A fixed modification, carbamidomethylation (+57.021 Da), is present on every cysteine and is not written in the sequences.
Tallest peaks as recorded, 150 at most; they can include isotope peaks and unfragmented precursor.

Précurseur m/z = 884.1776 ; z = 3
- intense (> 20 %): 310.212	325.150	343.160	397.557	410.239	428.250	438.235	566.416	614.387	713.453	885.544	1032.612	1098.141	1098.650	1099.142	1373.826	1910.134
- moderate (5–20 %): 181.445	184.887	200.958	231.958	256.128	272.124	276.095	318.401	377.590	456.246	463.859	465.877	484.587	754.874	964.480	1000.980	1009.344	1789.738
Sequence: APSSIPVLIAANKQDLFTAVPASLVK - low, 60%
Neutral mass: 2649.511 Da
What each peak is:
ion	m/z
b3	256.128
PSS internal	272.124
IPV internal	310.212
b4-H2O	325.150
b4	343.160
a5	428.250
b5-H2O	438.235
b5	456.246
y6	614.387
y7	713.453
y10	1032.612
y21 2+	1098.141
y21 2+ 13C	1098.650

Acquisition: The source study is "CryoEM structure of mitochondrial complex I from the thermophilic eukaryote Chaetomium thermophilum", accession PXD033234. Sampled organism(s): Thermochaetoides thermophila. Sample conditions: material: purified mitochondrial complex I. Digestion of the proteins employed trypsin. Mass spectrometer Orbitrap Fusion Lumos, fragmentation HCD.